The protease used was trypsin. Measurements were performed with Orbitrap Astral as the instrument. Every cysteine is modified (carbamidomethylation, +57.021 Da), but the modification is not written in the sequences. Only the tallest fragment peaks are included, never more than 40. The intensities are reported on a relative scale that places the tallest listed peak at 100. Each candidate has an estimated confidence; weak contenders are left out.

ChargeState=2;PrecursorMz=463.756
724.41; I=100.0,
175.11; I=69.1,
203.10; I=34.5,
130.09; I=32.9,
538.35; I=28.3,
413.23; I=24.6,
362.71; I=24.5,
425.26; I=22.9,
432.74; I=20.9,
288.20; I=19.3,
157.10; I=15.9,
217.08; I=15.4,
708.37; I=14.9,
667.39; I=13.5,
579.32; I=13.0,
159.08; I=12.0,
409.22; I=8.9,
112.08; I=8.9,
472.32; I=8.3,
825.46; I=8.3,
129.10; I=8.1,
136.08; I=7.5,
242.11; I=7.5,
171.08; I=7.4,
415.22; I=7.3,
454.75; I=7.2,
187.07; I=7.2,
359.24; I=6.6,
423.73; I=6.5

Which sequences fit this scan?
TTGEIHLR
Confidence: 99%
Next best: n/a

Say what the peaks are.
ion	m/z
internal TG	159.08
a2	175.11
internal GE	187.07
b2	203.10
b3-H2O	242.11
y2	288.20
y6^2	362.71
y7^2	413.23
y3	425.26
prec-H2O^2	454.75
y4	538.35
y5	667.39
y6	724.41
y7	825.46

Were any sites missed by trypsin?
Count: 0.

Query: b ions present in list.
b2.